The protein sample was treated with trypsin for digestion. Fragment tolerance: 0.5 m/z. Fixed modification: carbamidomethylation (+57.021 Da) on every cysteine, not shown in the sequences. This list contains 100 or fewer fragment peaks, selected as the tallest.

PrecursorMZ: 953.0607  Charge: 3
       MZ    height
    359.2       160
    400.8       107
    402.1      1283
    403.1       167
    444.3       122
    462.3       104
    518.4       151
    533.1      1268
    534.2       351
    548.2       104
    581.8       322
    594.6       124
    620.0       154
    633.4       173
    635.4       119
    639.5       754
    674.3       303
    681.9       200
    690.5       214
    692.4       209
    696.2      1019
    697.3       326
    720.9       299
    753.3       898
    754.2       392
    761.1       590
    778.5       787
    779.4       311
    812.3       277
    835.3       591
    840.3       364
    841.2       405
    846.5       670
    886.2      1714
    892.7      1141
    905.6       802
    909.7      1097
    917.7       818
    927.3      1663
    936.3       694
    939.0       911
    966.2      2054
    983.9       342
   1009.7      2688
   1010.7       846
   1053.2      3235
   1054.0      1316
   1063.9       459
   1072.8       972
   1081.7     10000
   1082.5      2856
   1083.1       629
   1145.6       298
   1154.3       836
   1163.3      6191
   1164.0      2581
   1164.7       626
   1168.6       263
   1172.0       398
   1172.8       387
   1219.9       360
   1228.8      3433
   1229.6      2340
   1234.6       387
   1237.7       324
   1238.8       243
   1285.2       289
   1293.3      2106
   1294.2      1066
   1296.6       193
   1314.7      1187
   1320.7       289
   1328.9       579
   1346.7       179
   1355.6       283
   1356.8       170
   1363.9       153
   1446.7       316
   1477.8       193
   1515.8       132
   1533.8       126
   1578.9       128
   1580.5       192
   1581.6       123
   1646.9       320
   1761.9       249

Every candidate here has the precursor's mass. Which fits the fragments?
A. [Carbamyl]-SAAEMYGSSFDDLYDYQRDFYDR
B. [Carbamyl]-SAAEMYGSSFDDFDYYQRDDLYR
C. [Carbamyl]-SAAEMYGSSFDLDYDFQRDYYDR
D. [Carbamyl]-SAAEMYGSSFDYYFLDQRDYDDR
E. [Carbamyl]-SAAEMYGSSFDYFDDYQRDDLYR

Answer: C

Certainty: 90%
Fragment annotation:
ion	m/z
y8++	581.8
y10++	720.9
y11++	778.5
y12++	835.3
y13++	892.7
y14++	966.2
y15++	1009.7
y16++	1053.2
y17++	1081.7
y18++	1163.3
y19++	1228.8
y20++	1293.3
y21+++	886.2
y22+++	909.7
b4	402.1
b5	533.1
b6	696.2
b7	753.3
b8	840.3
b9	927.3
b18++	1063.9
a8	812.3
y17-NH3++ or y17-H2O++	1072.8
y18-H2O++ or y18-NH3++	1154.3
b4 isotope	403.1
b5 isotope	534.2
b6 isotope	697.3
b7 isotope	754.2